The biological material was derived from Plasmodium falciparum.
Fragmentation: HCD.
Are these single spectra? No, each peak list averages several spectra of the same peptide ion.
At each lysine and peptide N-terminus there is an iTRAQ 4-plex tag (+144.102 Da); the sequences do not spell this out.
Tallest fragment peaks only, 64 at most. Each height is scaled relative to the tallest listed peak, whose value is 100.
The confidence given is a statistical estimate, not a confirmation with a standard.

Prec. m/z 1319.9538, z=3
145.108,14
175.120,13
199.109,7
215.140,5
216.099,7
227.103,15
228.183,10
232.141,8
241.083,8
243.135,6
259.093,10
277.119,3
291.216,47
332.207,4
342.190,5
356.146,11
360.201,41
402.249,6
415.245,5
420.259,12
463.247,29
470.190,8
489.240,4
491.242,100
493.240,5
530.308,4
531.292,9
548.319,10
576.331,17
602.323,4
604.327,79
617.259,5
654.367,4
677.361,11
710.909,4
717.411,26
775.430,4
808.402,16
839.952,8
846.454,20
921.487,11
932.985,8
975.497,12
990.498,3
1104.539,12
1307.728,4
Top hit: SQMILEEEPEENFEEDADEELNKLMEQEK (99%)
Modifications: only the fixed ones
Elemental formula: C159[13C]9H265N38[15N]3O64S2
Monoisotopic mass: 3956.8396 Da
Order taken from the database: P9-E15, A17-D18, N22-K23
Fragment ions: cleaved tag (145.108); internal-EP-CO (199.109); internal-LE-CO (215.140); internal-EP (227.103); b1 (232.141); internal-EE-H2O (241.083); internal-LE (243.135); internal-EE (259.093); internal-FE (277.119); y1 (291.216); a2 (332.207); b2-H2O (342.190); internal-EEP (356.146); b2 (360.201); y2-H2O (402.249); y2 (420.259); a3 (463.247); internal-PEEN (470.190); b3 (491.242); y3-H2O (530.308); y3-NH3 (531.292); y3 (548.319); a4 (576.331); b4 (604.327); internal-PEENF (617.259); y8^2 (654.367); y4 (677.361); y9^2 (710.909); b5 (717.411); y10^2 (775.430); y5 (808.402); y11^2 (839.952); b6 (846.454); y6 (921.487); y13^2 (932.985); b7 (975.497); y14^2 (990.498); b8 (1104.539); y8 (1307.728)